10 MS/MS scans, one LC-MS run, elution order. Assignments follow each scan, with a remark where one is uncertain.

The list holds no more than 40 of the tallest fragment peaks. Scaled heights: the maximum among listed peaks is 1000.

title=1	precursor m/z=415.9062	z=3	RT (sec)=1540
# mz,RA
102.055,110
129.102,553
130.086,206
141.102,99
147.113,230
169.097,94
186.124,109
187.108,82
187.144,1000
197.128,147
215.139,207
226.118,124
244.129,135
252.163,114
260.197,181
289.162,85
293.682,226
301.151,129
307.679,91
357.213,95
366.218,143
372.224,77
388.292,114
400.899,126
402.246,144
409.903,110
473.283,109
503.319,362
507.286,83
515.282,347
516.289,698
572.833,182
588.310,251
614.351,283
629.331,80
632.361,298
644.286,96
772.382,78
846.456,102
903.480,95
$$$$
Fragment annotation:
147.113 → y1 +K
260.197 → y2 +I
388.292 → y3 +K
503.319 → y4 +D
252.163 → y4 2+
632.361 → y5 +E
366.218 → y6 2+ +V
846.456 → y7 +D
516.289 → y8 2+ +K(+57.02)
572.833 → y9 2+ +L
215.139 → b2 +TL
515.282 → b4 +K(+57.02)D
614.351 → b5 +V
307.679 → b5 2+
129.102 → y1-H2O
130.086 → y1-NH3
357.213 → y6-H2O 2+
507.286 → y8-H2O 2+
197.128 → b2-H2O
187.144 → a2
409.903 → prec-H2O 3+
244.129 → DK internal
301.151 → K(+57.02)D internal
102.055 → E immonium
Likeliest peptide: TLK(+57.02)DVEDKIK - 0.55; else TLKD(+57.02)VEDKIK - 0.20; else none of these - 0.25
Positional isomers that this scan does not fully resolve.

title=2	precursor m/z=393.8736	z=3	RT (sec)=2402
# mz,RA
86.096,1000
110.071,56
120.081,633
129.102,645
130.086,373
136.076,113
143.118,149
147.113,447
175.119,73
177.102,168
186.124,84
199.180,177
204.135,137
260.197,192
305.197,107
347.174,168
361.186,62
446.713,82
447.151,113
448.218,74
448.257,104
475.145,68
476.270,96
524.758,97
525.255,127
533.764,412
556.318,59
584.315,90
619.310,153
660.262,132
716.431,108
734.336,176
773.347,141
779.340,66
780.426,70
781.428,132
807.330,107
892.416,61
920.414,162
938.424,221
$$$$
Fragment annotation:
147.113 → y1 +K
260.197 → y2 +I
204.135 → y3 2+ +F
619.310 → y5 +D(-18.01)D
734.336 → y6 +D
938.424 → y8 +GF
533.764 → y9 2+ +K
773.347 → b7
920.414 → b8 +F
129.102 → y1-H2O
130.086 → y1-NH3
524.758 → y9-H2O 2+
525.255 → y9-NH3 2+
892.416 → a8
186.124 → KG internal
448.218 → KGFD internal
475.145 → FDD(-18.01)D internal
86.096 → L/I immonium
120.081 → F immonium
Likeliest peptide: IKGFDD(-18.01)DFIK - 0.40; else IKGFDDD(-18.01)FIK - 0.40; else IKGFD(-18.01)DDFIK - 0.05
Positional isomers that this scan does not fully resolve.
Protein: Zinc finger protein sdc-3 (sdc-3, P34706) | Taxon: Caenorhabditis elegans

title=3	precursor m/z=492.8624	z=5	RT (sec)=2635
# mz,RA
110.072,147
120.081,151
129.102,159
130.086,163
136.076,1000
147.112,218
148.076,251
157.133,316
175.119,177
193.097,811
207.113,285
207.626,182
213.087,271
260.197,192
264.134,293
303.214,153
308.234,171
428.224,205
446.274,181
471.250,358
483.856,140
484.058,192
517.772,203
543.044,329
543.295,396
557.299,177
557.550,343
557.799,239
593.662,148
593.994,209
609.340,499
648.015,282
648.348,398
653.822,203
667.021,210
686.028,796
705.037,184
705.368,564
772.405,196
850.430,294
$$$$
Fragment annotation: none
Likeliest peptide: no peptide assigned

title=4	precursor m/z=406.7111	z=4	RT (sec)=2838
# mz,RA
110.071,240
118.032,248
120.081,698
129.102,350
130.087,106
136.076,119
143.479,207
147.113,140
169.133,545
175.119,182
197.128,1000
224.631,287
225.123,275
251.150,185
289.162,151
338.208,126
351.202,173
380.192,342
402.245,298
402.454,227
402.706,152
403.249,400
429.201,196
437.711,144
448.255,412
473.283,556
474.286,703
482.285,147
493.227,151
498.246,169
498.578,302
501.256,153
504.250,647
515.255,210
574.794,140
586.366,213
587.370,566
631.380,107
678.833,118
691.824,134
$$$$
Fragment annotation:
147.113 → y1 +K
351.202 → y3 +GF
448.255 → y4 +P
224.631 → y4 2+
504.250 → y13 3+
251.150 → b2 +LH
380.192 → b3 +E
515.255 → b9 2+
129.102 → y1-H2O
130.087 → y1-NH3
493.227 → y9-H2O 2+
678.833 → y12-NH3 2+
402.454 → prec-NH3 4+
110.071 → H immonium
120.081 → F immonium
402.706 → prec-NH3 4+ 13C
Likeliest peptide: LHELKEAGLFPGFK + a calcium ion in place of two protons (+37.947 Da) (site open) - 0.90
Protein: Chromosome condensation protein dpy-27 (dpy-27, P48996) | Taxon: Caenorhabditis elegans

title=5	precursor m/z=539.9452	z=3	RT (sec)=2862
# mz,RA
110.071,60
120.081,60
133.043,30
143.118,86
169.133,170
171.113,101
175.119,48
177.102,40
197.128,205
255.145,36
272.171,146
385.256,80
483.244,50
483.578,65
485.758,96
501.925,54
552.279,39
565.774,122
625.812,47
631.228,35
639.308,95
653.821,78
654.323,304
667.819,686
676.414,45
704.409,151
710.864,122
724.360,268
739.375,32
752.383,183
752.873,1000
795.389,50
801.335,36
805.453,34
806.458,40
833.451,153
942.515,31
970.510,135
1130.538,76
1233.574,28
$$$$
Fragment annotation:
175.119 → y1 +R
272.171 → y2 +P
385.256 → y3 +L
704.409 → y5 +YK(+27.99)
833.451 → y6 +E
970.510 → y7 +H
485.758 → y7 2+
1130.538 → y8 +C(+57.02)
565.774 → y8 2+
639.308 → y9 2+ +F
667.819 → y10 2+ +G
724.360 → y11 2+ +I
483.244 → y11 3+
752.873 → y12 2+ +G
171.113 → b2 +IG
1233.574 → b10
255.145 → y2-NH3
143.118 → a2
110.071 → H immonium
120.081 → F immonium
133.043 → C(cam) immonium
483.578 → y11 3+ 13C
Likeliest peptide: IGIGFC(+57.02)HEYK(+27.99)LPR - 0.75; else none of these - 0.25

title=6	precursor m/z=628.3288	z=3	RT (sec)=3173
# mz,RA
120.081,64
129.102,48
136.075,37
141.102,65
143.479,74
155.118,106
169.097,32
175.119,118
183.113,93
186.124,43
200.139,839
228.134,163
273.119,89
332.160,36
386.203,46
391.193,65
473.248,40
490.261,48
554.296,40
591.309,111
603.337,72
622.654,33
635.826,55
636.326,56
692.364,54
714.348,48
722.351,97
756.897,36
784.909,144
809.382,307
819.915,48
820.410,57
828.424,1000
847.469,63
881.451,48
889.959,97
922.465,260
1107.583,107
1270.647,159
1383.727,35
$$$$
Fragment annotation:
175.119 → y1 +R
391.193 → y3 +TD
490.261 → y4 +V
591.309 → y5 +T
722.351 → y6 +M
809.382 → y7 +S
922.465 → y8 +I
1107.583 → y9 +K(+57.02)
554.296 → y9 2+
1270.647 → y10 +Y
635.826 → y10 2+
1383.727 → y11 +I
692.364 → y11 2+
784.909 → y13 2+ +GQ
828.424 → y14 2+ +S
228.134 → b2 +NI
273.119 → y2-NH3
819.915 → y14-NH3 2+
200.139 → a2
622.654 → prec-NH3 3+
386.203 → ISGQ internal
136.075 → Y immonium
636.326 → y10 2+ 13C
820.410 → y14-NH3 2+ 13C
Likeliest peptide: NISGQIYK(+57.02)ISMTVTDR - 0.90
Intensity explained: 80% | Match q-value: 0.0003 | Protein: Zinc finger protein sdc-3 (sdc-3, P34706) | Taxon: Caenorhabditis elegans

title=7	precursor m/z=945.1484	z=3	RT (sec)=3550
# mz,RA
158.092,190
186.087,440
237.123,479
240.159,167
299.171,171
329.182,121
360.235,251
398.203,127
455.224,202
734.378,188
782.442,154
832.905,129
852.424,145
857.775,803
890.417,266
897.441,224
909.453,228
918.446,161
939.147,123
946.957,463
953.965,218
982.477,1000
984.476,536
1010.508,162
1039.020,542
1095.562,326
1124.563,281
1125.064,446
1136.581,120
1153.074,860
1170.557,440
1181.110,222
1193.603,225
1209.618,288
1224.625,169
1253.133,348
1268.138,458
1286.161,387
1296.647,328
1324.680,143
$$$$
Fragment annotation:
909.453 → y7
1136.581 → y9 +QV
1193.603 → y10 +G
832.905 → y14 2+
890.417 → y15 2+ +D
946.957 → y16 2+ +L
982.477 → y17 2+ +A
1039.020 → y18 2+ +L
1095.562 → y19 2+ +L
1153.074 → y20 2+ +D
1209.618 → y21 2+ +I
1253.133 → y22 2+ +S
1296.647 → y23 2+ +S
329.182 → b4
398.203 → b5-H2O
939.147 → prec-H2O 3+
158.092 → QG-CO internal
186.087 → QG internal
Likeliest peptide: AGLSSIDLLALDEDVQGQVSESHK(+57.02)HK - 0.20; else AGLSSIDLLALDEDVQGQVSESH(+57.02)KHK - 0.20; else AGLSSIDLLALDEDVQGQVSESHKH(+57.02)K - 0.20; else AGLSSIDLLALDEDVQGQVSE(+57.02)SHKHK - 0.10; else none of these - 0.30
Positional isomers that this scan does not fully resolve.

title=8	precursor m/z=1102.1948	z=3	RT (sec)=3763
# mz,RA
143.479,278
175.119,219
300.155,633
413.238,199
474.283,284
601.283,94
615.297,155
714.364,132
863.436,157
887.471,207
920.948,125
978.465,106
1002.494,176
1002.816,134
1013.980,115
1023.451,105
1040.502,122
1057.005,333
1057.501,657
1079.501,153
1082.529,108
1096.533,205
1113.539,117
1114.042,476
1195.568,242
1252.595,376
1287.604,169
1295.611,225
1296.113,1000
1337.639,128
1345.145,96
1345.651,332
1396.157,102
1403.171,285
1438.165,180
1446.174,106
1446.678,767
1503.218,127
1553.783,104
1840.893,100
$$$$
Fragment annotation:
175.119 → y1 +R
474.283 → y3 +WL
887.471 → y7
1002.494 → y8 +D
1553.783 → y12
863.436 → y14 2+ +TA
1840.893 → y15 +D
920.948 → y15 2+
978.465 → y16 2+ +D
1013.980 → y17 2+ +A
1057.501 → y18 2+ +S
1114.042 → y19 2+ +I
1195.568 → y20 2+ +Y
1252.595 → y21 2+ +N
1296.113 → y22 2+ +S
1345.651 → y23 2+ +V
1403.171 → y24 2+ +D
1446.678 → y25 2+ +S
1503.218 → y26 2+ +L
300.155 → b3 +ADL
413.238 → b4 +L
615.297 → b6 +SD
714.364 → b7 +V
1287.604 → y22-NH3 2+
1438.165 → y25-NH3 2+
1096.533 → prec-NH3 3+
Likeliest peptide: ADLLSDVSNYISADDTAHDLK(+58.01)DANIDWLR - 0.70; else none of these - 0.30

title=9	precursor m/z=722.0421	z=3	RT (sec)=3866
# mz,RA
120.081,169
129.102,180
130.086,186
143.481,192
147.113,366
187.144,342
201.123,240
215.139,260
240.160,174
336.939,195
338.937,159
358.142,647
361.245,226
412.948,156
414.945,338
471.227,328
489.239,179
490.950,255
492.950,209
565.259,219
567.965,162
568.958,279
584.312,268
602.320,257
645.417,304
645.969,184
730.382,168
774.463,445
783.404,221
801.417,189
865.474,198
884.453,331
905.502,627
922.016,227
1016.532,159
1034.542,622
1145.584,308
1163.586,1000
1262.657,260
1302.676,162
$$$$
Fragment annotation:
147.113 → y1 +K
645.417 → y5
774.463 → y6 +E
905.502 → y7 +M
1034.542 → y8 +E
1163.586 → y9 +E
1262.657 → y10 +V
489.239 → b4
602.320 → b5 +L
730.382 → b6 +Q
801.417 → b7 +A
129.102 → y1-H2O
130.086 → y1-NH3
1016.532 → y8-H2O
1145.584 → y9-H2O
358.142 → b3-H2O
471.227 → b4-H2O
584.312 → b5-H2O
783.404 → b7-H2O
884.453 → b8-H2O
201.123 → a2
Likeliest peptide: EVM(+15.99)LLQATVEEMEKT(+27.99)IKK - 0.35; else EVM(+15.99)LLQATVEEMEK(+27.99)TIKK - 0.25; else EVM(+15.99)LLQATVEEMEKTIK(+27.99)K - 0.25
Positional isomers that this scan does not fully resolve.
Protein: Mitotic chromosome and X-chromosome-associated protein mix-1 (mix-1, Q09591) | Taxon: Caenorhabditis elegans

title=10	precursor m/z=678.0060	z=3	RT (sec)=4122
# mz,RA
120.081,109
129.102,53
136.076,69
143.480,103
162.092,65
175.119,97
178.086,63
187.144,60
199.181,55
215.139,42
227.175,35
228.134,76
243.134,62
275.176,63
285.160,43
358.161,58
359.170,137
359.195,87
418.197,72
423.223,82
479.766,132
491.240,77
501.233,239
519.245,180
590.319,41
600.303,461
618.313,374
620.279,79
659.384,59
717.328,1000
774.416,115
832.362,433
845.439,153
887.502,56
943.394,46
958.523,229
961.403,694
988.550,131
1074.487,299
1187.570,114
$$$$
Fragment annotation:
175.119 → y1 +R
491.240 → y4 +NMA
620.279 → y5 +E
717.328 → y6 +P
359.170 → y6 2+
832.362 → y7 +D
961.403 → y8 +E
1074.487 → y9 +L
1187.570 → y10 +L
418.197 → b3 +(+42.01)-FLD
519.245 → b4 +T
618.313 → b5 +V
845.439 → b7 +VQ
958.523 → b8 +L
943.394 → y8-H2O
285.160 → b2-H2O
501.233 → b4-H2O
600.303 → b5-H2O
162.092 → a1
275.176 → a2
590.319 → a5
199.181 → LL-CO internal
215.139 → LE-CO internal
227.175 → LL internal
228.134 → VQ internal
243.134 → LE internal
358.161 → LED internal
120.081 → F immonium
Likeliest peptide: (+42.01)-FLDTVVQLLEDPENMAR - 0.80; else none of these - 0.20

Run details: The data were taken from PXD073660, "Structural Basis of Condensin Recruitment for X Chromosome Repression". Sample species: Caenorhabditis elegans. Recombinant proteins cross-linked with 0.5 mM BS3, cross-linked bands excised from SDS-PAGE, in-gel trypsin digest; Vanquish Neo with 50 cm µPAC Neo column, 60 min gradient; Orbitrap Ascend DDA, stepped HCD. Recorded for this sample: treatment: BS3 cross-linking; dose: 0.5 mM BS3; extract: in-gel trypsin digest of cross-linked bands. For digestion, trypsin was used. The instrument was Orbitrap Ascend.